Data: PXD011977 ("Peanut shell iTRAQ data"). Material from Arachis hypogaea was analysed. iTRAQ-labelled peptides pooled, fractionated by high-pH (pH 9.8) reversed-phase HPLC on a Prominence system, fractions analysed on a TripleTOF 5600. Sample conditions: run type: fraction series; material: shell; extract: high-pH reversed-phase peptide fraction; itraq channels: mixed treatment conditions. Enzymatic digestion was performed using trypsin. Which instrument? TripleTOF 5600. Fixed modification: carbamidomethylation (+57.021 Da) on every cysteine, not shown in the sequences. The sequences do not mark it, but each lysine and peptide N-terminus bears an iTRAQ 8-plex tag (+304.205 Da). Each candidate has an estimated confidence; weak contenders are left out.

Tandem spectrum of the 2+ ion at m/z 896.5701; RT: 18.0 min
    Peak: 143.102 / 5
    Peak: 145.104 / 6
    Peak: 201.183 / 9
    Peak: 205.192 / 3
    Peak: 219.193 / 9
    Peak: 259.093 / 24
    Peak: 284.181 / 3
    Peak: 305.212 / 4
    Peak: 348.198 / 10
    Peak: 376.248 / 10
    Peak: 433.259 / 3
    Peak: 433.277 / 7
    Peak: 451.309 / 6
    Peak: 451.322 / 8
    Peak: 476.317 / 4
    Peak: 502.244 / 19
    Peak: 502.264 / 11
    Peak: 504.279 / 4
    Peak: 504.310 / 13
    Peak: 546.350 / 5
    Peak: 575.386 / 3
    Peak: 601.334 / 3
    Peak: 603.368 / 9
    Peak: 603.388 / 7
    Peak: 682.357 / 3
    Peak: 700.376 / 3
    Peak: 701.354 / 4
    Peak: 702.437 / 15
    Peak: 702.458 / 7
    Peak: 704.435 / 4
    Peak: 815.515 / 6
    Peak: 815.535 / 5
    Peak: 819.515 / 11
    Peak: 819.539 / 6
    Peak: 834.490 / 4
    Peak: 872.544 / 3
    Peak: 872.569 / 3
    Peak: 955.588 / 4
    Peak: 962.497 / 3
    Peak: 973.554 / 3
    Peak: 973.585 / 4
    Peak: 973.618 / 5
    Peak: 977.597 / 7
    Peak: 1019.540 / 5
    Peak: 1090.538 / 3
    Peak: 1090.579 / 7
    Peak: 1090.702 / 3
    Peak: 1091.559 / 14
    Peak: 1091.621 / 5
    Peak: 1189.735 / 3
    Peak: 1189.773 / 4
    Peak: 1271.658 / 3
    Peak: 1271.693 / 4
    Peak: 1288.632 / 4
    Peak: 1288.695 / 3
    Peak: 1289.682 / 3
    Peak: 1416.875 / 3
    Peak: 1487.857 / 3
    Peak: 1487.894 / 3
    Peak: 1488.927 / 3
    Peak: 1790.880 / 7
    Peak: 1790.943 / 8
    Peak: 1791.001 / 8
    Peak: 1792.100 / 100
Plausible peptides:
1) AQVVIGTPGTIK, probability 0.99
PTMs: only the fixed ones
Chemical formula: C67[13C]14H142N20[15N]2O22
Theoretical neutral mass: 1791.1079 Da
Mass error: +9.9 ppm
Share of listed intensity explained: 43%
Cleavages seen: 8 of 11
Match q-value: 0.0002
Interpreted peaks:
    Peak: 143.102 / 5 (n/a)
    Peak: 145.104 / 6 (n/a)
    Peak: 201.183 / 9 (n/a)
    Peak: 205.192 / 3 (n/a)
    Peak: 219.193 / 9 (n/a)
    Peak: 259.093 / 24 (n/a)
    Peak: 284.181 / 3 (n/a)
    Peak: 305.212 / 4 (whole tag)
    Peak: 348.198 / 10 (n/a)
    Peak: 376.248 / 10 (b1)
    Peak: 433.259 / 3 (n/a)
    Peak: 433.277 / 7 (n/a)
    Peak: 451.309 / 6 (n/a)
    Peak: 451.322 / 8 (y1)
    Peak: 476.317 / 4 (a2)
    Peak: 502.244 / 19 (n/a)
    Peak: 502.264 / 11 (n/a)
    Peak: 504.279 / 4 (n/a)
    Peak: 504.310 / 13 (b2)
    Peak: 546.350 / 5 (n/a)
    Peak: 575.386 / 3 (a3)
    Peak: 601.334 / 3 (n/a)
    Peak: 603.368 / 9 (b3)
    Peak: 603.388 / 7 (n/a)
    Peak: 682.357 / 3 (n/a)
    Peak: 700.376 / 3 (n/a)
    Peak: 701.354 / 4 (n/a)
    Peak: 702.437 / 15 (b4)
    Peak: 702.458 / 7 (n/a)
    Peak: 704.435 / 4 (n/a)
    Peak: 815.515 / 6 (n/a)
    Peak: 815.535 / 5 (b5)
    Peak: 819.515 / 11 (y5)
    Peak: 819.539 / 6 (n/a)
    Peak: 834.490 / 4 (n/a)
    Peak: 872.544 / 3 (b6)
    Peak: 872.569 / 3 (n/a)
    Peak: 955.588 / 4 (b7-H2O)
    Peak: 962.497 / 3 (n/a)
    Peak: 973.554 / 3 (n/a)
    Peak: 973.585 / 4 (b7)
    Peak: 973.618 / 5 (n/a)
    Peak: 977.597 / 7 (y7)
    Peak: 1019.540 / 5 (n/a)
    Peak: 1090.538 / 3 (n/a)
    Peak: 1090.579 / 7 (n/a)
    Peak: 1090.702 / 3 (n/a)
    Peak: 1091.559 / 14 (n/a)
    Peak: 1091.621 / 5 (n/a)
    Peak: 1189.735 / 3 (y9)
    Peak: 1189.773 / 4 (n/a)
    Peak: 1271.658 / 3 (n/a)
    Peak: 1271.693 / 4 (n/a)
    Peak: 1288.632 / 4 (n/a)
    Peak: 1288.695 / 3 (n/a)
    Peak: 1289.682 / 3 (n/a)
    Peak: 1416.875 / 3 (y11)
    Peak: 1487.857 / 3 (n/a)
    Peak: 1487.894 / 3 (n/a)
    Peak: 1488.927 / 3 (n/a)
    Peak: 1790.880 / 7 (n/a)
    Peak: 1790.943 / 8 (n/a)
    Peak: 1791.001 / 8 (n/a)
    Peak: 1792.100 / 100 (precursor)